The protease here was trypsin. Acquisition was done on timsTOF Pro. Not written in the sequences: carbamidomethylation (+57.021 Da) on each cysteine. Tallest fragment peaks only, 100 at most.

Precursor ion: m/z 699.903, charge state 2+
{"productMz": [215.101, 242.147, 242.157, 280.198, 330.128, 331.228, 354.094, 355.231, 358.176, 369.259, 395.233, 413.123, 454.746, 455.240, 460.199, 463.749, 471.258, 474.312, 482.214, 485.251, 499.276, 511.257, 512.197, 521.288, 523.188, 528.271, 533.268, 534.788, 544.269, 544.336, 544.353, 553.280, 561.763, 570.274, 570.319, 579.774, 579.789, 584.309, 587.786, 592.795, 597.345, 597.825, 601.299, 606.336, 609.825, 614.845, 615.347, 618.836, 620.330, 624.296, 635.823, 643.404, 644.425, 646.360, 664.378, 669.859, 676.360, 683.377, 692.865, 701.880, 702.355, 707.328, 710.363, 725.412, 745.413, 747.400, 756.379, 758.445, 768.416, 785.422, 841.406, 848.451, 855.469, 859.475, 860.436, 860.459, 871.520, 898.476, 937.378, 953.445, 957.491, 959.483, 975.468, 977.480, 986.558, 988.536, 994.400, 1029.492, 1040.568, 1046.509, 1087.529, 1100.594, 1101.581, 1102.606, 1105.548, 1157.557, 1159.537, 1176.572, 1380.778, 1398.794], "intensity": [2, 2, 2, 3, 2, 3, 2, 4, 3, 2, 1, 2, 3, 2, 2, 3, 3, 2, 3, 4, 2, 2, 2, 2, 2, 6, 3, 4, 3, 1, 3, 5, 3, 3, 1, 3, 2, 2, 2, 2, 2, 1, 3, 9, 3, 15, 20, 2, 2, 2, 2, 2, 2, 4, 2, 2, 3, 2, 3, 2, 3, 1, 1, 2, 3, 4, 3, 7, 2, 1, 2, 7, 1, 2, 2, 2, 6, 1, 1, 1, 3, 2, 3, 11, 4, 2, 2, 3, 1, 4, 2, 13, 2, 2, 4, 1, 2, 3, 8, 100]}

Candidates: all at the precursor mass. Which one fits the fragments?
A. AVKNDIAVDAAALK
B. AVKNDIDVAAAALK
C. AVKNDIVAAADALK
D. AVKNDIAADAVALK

Answer: B
How many b and y ions match? 11 for A, 15 for B, 9 for C and 11 for D.

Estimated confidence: 99%
Interpreted peaks: y3 331.228; y6 544.353; y7 643.404; y8 758.445; y9 871.520; y10 986.558; y11 1100.594; y12(2+) 614.845; y13(2+) 664.378; b5 528.271; b7 756.379; b8 855.469; b9(2+) 463.749; b10(2+) 499.276; b11(2+) 534.788; y12-NH3(2+) 606.336; b4-H2O 395.233; b5-NH3 511.257; b9-H2O(2+) 454.746; b9-NH3(2+) 455.240; parent 1398.794; int(VAA) 242.147; int(KNDI) 471.258; y12(2+)+i 615.347
Looks chimeric with: LLQADDVITNNGK, 2+, precursor 700.87. Ions: b3 355.231; y5 533.268; y7 745.413; y9 975.468; y10 1046.509